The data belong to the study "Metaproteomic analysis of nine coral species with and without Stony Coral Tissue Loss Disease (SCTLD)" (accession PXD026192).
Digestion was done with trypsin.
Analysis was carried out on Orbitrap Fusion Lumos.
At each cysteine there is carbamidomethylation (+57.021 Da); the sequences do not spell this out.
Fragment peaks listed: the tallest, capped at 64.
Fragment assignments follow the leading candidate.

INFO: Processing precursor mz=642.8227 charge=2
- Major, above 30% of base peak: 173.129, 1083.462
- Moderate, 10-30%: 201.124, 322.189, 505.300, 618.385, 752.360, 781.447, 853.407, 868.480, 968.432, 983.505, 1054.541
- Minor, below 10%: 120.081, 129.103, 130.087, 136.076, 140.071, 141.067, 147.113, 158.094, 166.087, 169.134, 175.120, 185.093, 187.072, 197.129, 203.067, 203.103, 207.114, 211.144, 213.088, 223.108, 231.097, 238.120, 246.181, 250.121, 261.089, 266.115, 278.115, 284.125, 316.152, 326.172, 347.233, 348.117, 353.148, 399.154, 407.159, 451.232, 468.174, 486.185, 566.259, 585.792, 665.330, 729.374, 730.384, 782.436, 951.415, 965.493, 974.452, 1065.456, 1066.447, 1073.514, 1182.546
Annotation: 147.113 (y1); 246.181 (y2); 347.233 (y3); 505.300 (y5); 618.385 (y6); 781.447 (y7); 868.480 (y8); 983.505 (y9); 1054.541 (y10); 231.097 (b2); 129.103 (y1-H2O); 130.087 (y1-NH3); 965.493 (y9-H2O); 213.088 (b2-H2O); 284.125 (b3-H2O); 399.154 (b4-H2O); 486.185 (b5-H2O); 203.103 (a2); 136.076 (immonium Y)
Top candidate: ETADSYLGTTVK
Match confidence: 0.99
Formula: C55H89N13O22; Precursor mass error: +4.9 ppm; Share of listed intensity explained: 28%; Bonds covered: 9 of 11; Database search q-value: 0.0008; Precursor neutral mass: 1283.631 Da; Order not fixed by the main ion series: E1-T2, G8-T9